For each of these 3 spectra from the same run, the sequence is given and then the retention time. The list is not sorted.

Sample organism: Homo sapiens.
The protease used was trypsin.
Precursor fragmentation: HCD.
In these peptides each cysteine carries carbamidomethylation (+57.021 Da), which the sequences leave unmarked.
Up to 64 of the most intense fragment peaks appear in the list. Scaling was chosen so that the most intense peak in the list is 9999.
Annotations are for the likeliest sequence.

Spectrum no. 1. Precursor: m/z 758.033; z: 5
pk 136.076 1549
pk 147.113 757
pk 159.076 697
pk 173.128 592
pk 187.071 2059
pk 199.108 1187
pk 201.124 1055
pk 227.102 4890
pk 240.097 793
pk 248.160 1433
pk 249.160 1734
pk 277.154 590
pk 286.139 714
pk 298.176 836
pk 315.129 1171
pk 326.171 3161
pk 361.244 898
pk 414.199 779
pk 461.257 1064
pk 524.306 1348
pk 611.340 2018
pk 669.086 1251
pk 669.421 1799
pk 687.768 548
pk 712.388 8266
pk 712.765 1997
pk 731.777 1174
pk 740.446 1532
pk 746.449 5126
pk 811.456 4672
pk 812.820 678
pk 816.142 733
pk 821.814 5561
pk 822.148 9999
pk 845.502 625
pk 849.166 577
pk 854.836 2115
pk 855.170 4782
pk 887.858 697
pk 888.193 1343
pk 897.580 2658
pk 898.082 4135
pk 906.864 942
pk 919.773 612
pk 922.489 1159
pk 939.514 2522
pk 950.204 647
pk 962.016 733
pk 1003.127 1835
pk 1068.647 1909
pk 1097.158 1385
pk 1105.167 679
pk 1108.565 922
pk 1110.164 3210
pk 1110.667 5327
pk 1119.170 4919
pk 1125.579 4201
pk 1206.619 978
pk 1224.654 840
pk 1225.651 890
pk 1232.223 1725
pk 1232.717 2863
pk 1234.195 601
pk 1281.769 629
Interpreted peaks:
822.148,b22(3+) M+1
712.388,y6
821.814,b22(3+)
1110.667,b20-NH3(2+)
746.449,b20(3+)
1119.170,b20(2+)
227.102,internal PE
855.170,b23(3+) M+1
811.456,y7
1125.579,y10
898.082,b16(2+) M+1
1110.164,b20-H2O(2+)
326.171,internal PEV
1232.717,b22(2+) M+1
897.580,b16(2+)
939.514,y8
854.836,b23(3+)
187.071,internal GE
611.340,y5
712.765,b19(3+)
1068.647,b19(2+)
1003.127,b18(2+)
669.421,b18(3+) M+1
249.160,internal YL-CO
1232.223,b22(2+)
136.076,immonium Y
248.160,y2
524.306,y4
888.193,b24(3+) M+1
669.086,b18(3+)
199.108,internal TP
315.129,internal GEQ
922.489,y8-NH3
461.257,y8-H2O(2+)
201.124,b2
906.864,b25(3+)
361.244,y3
1225.651,y11 M+1
1224.654,y11
414.199,internal VGEQ
147.113,y1
286.139,internal VGE
159.076,internal GE-CO
887.858,b24(3+)
173.128,a2
277.154,internal YL
Top hit: TVIPRKVVGKFSIRLVPNMTPEVVGEQVTSYLTK
How sure: almost certain, 99%
Recorded at 69.8 min

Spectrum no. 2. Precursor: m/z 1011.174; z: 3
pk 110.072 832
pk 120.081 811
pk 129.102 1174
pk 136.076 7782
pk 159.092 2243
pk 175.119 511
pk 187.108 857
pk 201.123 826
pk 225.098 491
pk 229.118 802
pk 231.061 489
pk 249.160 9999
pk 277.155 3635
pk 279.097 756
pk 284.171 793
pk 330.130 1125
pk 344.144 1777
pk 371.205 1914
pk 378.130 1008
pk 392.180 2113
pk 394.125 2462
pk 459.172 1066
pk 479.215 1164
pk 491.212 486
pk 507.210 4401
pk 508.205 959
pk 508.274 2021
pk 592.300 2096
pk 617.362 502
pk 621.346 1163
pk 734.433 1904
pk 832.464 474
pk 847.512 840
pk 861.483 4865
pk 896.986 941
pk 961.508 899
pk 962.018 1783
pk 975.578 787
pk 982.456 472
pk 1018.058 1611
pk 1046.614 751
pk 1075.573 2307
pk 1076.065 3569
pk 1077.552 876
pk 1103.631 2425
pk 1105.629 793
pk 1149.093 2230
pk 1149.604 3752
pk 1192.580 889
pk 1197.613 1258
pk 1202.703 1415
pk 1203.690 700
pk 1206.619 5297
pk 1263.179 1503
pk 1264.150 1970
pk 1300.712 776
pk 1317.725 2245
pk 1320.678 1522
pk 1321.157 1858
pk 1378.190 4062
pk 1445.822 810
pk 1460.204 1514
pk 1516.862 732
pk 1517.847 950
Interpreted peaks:
249.160,a2
136.076,immonium Y
1206.619,y21(2+)
507.210,b4
1378.190,y24(2+)
1149.604,y20(2+) M+1
277.155,b2
1076.065,y19(2+) M+1
394.125,internal YDD
1103.631,y10
1075.573,y19(2+)
1317.725,y12
1149.093,y20(2+)
392.180,b3
371.205,y3
734.433,y6
962.018,y17(2+) M+1
344.144,internal DDI
1018.058,y18(2+)
1320.678,y23(2+)
1263.179,y22(2+)
1202.703,y11
1197.613,y21-H2O(2+)
129.102,y1-H2O
479.215,a4
621.346,y5
459.172,internal DDID
378.130,internal DFD
896.986,y16(2+)
961.508,y17(2+)
847.512,y7
110.072,immonium H
201.123,internal DI-CO
120.081,immonium F
1445.822,y13
229.118,internal DI
284.171,y2
975.578,y8
1300.712,y12-NH3
279.097,internal YD
1046.614,y9
1516.862,y14
225.098,internal HS
231.061,internal DD
491.212,internal DIDF
832.464,y15(2+)
Top hit: LYDDIDFDIEEFAKDVGAQILLHSHK
How sure: almost certain, 99%
Recorded at 56.5 min

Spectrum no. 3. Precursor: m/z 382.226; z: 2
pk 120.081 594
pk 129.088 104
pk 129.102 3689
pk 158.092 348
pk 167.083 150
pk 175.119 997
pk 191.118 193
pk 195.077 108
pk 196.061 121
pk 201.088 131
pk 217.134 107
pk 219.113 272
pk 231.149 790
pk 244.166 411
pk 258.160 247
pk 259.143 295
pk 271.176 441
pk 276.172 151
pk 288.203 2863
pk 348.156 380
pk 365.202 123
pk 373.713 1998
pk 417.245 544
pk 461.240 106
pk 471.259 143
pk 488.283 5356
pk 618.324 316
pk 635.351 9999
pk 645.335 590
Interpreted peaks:
635.351,y5
488.283,y4
288.203,y2
373.713,precursor-NH3(2+)
175.119,y1
120.081,immonium F
417.245,y3
271.176,y2-NH3
348.156,internal FAE
158.092,y1-NH3
618.324,y5-NH3
259.143,b2-NH3
219.113,internal FA
258.160,b2-H2O
191.118,internal FA-CO
276.172,b2
471.259,y4-NH3
201.088,internal AE
461.240,internal FAEL
Top hit: KFAELR
How sure: almost certain, 99%
Recorded at 22.0 min